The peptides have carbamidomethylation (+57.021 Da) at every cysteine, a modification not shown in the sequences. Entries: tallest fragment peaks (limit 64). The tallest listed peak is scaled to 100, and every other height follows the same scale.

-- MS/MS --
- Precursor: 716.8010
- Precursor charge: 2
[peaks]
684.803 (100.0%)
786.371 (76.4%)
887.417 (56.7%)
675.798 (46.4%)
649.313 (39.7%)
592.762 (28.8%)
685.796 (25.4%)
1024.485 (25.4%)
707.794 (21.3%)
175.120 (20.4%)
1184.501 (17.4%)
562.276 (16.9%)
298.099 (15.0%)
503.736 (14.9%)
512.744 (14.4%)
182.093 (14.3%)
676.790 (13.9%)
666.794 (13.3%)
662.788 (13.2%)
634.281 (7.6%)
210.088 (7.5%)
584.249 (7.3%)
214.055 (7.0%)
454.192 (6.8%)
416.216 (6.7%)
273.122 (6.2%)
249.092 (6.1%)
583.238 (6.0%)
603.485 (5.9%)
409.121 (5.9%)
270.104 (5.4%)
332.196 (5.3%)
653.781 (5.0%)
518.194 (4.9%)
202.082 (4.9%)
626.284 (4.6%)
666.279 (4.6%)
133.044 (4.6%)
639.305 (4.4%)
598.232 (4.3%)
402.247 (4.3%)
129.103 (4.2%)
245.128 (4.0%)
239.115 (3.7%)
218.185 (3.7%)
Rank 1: TM(ox)CHTHSCNLR
P(correct): 0.99
Runners-up: none
Modifications: oxidation on M2; Molecular formula: C54H89N21O19S3; Monoisotopic mass: 1431.5806 Da; Mass error: +4.8 ppm; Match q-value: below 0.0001; Observed mass: 1431.587 Da
Fragment annotation:
y(1) +R	175.120
y(3) +NL	402.247
y(4) +C	562.276
y(5) +S	649.313
y(6) +H	786.371
y(7) +T	887.417
y(8) +H	1024.485
y(8)^2	512.744
y(9) +C	1184.501
y(9)^2	592.762
y(10)^2 +M(ox)	666.279
b(2) +TM(ox)	249.092
b(3) +C	409.121
y(8)-18^2	503.736
y(9)-17^2	584.249
y(10)-64^2	634.281
precursor-64^2	684.803
precursor-18^2	707.794
int(HT)	239.115
int(CH-28)	270.104
int(CH)	298.099
immonium C(cam)	133.044

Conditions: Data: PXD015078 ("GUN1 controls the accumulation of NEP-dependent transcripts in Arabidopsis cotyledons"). Source species: Arabidopsis thaliana. Conditions of this sample: strain: Col-0; genotype: wild type; material: seedlings (cotyledons); treatment: lincomycin; time: 6 days after sowing; extract: soluble protein fraction. The protease here was trypsin. The instrument in this experiment was Q Exactive.